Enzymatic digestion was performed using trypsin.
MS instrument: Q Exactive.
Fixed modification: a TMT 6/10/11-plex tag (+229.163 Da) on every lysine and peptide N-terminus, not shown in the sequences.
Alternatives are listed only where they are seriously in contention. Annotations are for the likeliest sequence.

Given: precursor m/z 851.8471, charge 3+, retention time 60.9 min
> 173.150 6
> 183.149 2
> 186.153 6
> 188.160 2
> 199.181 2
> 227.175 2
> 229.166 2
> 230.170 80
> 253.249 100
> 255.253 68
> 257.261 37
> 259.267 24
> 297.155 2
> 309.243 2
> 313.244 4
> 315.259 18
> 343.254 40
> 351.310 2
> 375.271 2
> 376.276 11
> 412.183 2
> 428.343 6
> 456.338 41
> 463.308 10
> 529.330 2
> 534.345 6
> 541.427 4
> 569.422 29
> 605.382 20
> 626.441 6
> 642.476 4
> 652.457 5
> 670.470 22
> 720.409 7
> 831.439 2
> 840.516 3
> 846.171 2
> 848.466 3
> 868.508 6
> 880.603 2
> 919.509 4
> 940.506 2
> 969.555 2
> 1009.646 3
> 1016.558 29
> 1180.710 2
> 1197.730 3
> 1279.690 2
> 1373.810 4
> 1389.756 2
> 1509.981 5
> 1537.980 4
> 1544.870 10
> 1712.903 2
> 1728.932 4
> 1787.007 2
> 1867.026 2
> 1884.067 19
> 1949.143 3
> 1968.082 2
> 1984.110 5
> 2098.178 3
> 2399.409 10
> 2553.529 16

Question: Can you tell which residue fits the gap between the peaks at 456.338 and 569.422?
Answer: For a gap of 113.084, the match is leucine or isoleucine (L/I), with residue mass 113.084.

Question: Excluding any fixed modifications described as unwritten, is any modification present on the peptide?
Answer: No.

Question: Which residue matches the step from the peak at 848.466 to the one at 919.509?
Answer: The gap amounts to 71.043; the matching residue is alanine (A) at residue mass 71.037.

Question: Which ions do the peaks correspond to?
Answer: 376.276 y1 +K, 463.308 y2 +S, 534.345 y3 +A, 605.382 y4 +A, 720.409 y5 +D, 848.466 y6 +Q, 919.509 y7 +A, 1016.558 y8 +P, 1373.810 y9 +K, 1544.870 y11 +GN, 1787.007 y13 +LE, 1884.067 y14 +P, 2098.178 y16 +LT, 343.254 b1 +L, 456.338 b2 +L, 569.422 b3 +L, 670.470 b4 +T, 880.603 b6 +PL, 1009.646 b7 +E, 1180.710 b9 +GN, 1537.980 b10 +K, 1949.143 b14, 831.439 y6-NH3, 1867.026 y14-NH3, 1968.082 y15-NH3, 652.457 b4-H2O, 315.259 a1, 428.343 a2, 541.427 a3, 642.476 a4, 1509.981 a10, 846.171 prec-NH3 3+, 2553.529 prec, 199.181 internal LL-CO, 227.175 internal LL, 297.155 internal PAQ, 412.183 internal PAQD, 529.330 internal GNK, 868.508 internal PLEGNK, 230.170 intact tag

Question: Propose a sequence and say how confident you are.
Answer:
- LLLTPLEGNKPAQDAASK [firm, 99%]

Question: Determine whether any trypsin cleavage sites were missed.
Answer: None present.

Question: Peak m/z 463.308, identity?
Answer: Identity of m/z 463.308: y2 - the last 2 residues (SK), charge 1+.

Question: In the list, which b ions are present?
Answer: b1, b2, b3, b4, b6, b7, b9, b10 and b14.